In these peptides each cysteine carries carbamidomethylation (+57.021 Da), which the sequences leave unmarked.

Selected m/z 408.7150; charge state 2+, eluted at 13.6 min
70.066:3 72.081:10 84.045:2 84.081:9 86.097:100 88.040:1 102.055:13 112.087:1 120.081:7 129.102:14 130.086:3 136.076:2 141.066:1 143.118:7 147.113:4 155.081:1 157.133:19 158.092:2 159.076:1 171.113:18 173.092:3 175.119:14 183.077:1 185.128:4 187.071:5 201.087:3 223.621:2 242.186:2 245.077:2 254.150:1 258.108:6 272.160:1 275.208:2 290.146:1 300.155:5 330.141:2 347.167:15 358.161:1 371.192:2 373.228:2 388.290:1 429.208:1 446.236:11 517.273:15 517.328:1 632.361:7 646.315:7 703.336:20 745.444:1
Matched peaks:
ion	m/z
y1 +R	175.119
y2 +D	290.146
y3 +G	347.167
y4 +V	446.236
y4(2+)	223.621
y5 +A	517.273
y6 +E	646.315
y7 +G	703.336
b2 +LG	171.113
b3 +E	300.155
b4 +A	371.192
y1-NH3	158.092
y3-NH3	330.141
y4-NH3	429.208
a2	143.118
a3	272.160
GE-CO internal	159.076
EA-CO internal	173.092
EA-H2O internal	183.077
GE internal	187.071
EA internal	201.087
GEA internal	258.108
imm(V)	72.081
imm(E-H2O)	84.045
imm(L/I)	86.097
imm(D)	88.040
imm(E)	102.055
imm(R-NH3)	112.087
Best match: LGEAVGDR
Match confidence: confident
Not ruled out: -
Mods: none
Mass error: +2.1 ppm
Share of listed intensity explained: 75%
Order not shown by the fragments: none

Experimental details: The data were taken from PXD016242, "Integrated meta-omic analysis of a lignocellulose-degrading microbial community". Sample conditions: organism: SEM1b microbial consortium (Ruminiclostridium thermocellum, Coprothermobacter proteolyticus, Methanothermobacter thermautotrophicus and others); material: cells from culture; medium: spruce cellulose medium; time: 23 h. Enzyme: trypsin. Peptides were fragmented with HCD and the spectra were recorded on Q Exactive.